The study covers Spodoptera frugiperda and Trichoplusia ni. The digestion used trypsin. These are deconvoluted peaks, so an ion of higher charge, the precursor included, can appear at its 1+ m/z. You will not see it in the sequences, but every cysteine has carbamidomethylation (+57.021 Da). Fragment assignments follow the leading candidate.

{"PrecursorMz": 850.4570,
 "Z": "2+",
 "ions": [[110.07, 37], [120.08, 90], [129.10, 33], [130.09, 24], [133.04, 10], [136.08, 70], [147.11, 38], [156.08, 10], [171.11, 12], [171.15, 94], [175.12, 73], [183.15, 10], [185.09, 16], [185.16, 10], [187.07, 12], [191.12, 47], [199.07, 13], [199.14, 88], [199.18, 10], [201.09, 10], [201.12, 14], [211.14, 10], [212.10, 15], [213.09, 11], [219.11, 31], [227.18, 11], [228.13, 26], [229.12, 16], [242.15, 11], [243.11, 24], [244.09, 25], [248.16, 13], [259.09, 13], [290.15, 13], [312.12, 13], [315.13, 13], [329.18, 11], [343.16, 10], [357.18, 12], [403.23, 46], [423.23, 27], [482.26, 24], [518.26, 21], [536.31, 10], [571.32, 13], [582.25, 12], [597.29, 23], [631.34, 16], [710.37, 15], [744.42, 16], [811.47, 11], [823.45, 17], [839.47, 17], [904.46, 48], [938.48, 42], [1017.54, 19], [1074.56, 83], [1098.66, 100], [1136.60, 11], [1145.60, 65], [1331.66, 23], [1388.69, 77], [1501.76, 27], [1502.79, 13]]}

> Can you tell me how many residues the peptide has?
Its length is 16 residues.

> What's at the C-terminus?
R (arginine).

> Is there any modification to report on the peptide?
Nope.

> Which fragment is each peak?
175.12	y1 +R
290.15	y2 +D
403.23	y3 +L
518.26	y4 +D
631.34	y5 +L
744.42	y6 +L
904.46	y7 +C
1017.54	y8 +L
1074.56	y9 +G
1145.60	y10 +A
1331.66	y12 +GE
1388.69	y13 +G
1501.76	y14 +L
199.14	b2 +VV
938.48	b10-H2O
171.15	a2
171.11	int. LG
187.07	int. GE
199.18	int. LL-CO
201.09	int. EA
201.12	int. LD-CO
227.18	int. LL
228.13	int. LGG
229.12	int. LD
242.15	int. AGL
244.09	int. GGE
315.13	int. GGEA
357.18	int. LGGE
133.04	C(cam) immonium

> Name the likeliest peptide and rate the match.
#1 VVLGGEAGLCLLDLDR (confident)

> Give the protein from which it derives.
SFRICE_032141 (SFRICE_032141, A0A2H1WKQ3, Spodoptera frugiperda), residues 152 to 167.

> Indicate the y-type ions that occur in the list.
y1, y2, y3, y4, y5, y6, y7, y8, y9, y10, y12, y13 and y14.